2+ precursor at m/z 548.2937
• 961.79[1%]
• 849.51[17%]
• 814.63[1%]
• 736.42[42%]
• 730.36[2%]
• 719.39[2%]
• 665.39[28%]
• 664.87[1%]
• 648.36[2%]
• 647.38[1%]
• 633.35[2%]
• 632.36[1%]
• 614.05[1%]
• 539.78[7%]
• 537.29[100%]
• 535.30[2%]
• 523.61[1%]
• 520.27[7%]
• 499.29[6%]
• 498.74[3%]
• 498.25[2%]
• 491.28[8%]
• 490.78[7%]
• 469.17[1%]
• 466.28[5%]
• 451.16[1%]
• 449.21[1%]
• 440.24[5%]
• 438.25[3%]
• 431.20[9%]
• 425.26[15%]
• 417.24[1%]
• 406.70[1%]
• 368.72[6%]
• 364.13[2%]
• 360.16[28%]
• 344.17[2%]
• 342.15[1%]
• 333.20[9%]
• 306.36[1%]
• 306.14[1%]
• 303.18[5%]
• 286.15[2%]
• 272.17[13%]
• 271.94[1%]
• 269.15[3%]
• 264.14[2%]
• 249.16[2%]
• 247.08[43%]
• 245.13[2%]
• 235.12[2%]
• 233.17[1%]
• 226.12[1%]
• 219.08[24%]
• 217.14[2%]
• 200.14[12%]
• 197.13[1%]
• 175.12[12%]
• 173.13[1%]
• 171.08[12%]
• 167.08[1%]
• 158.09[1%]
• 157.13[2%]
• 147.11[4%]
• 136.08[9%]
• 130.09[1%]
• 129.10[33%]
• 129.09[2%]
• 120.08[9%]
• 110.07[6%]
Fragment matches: 110.07 H immonium, 158.09 y1-17, 175.12 y1, 200.14 internal AK, 217.14 internal ML-28, 219.08 a2, 235.12 internal PH, 245.13 internal ML, 247.08 b2, 269.15 y4^2+, 286.15 y2-17, 303.18 y2, 333.20 y5^2+, 342.15 b3-18, 360.16 b3, 368.72 y6^2+, 425.26 y7^2+, 431.20 b4, 440.24 y3, 490.78 y8^2+, 491.28 y8^2+ isotope, 520.27 y4-17, 537.29 y4, 539.78 p-17^2+, 648.36 y5-17, 665.39 y5, 736.42 y6, 849.51 y7
Suggested sequence: DMLAKPHQR (firm, 99%)
Modifications: none

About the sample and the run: Taxonomy: Homo sapiens. Fragmentation was done with HCD.